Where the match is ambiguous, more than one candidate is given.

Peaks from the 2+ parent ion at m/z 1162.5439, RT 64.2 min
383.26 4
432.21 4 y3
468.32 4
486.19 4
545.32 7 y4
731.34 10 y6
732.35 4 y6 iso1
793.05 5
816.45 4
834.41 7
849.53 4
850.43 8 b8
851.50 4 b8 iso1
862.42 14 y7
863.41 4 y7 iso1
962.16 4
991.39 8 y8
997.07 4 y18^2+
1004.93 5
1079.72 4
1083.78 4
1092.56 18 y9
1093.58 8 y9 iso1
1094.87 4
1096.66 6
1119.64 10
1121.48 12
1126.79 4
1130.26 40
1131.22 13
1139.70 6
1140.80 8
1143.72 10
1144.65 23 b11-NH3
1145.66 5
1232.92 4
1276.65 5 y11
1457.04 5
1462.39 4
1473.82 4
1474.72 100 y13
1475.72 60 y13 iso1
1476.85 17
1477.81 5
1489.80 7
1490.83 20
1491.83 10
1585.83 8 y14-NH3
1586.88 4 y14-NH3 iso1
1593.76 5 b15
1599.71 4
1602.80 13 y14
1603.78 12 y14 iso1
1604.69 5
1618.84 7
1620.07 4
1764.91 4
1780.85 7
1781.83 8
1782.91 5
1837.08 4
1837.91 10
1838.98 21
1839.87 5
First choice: M[+15.9949]PSAVGYQPTLATEMGELQER
P(correct): 70%
Competing matches: MPSAVGYQP[+15.9949]TLATEMGELQER, 30%
These differ only in where the modification sits.

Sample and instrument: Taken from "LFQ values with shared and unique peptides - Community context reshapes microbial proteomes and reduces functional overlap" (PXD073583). Digestion was done with trypsin. Ions fragmented via CID. Fragment tolerance: 0.5 m/z.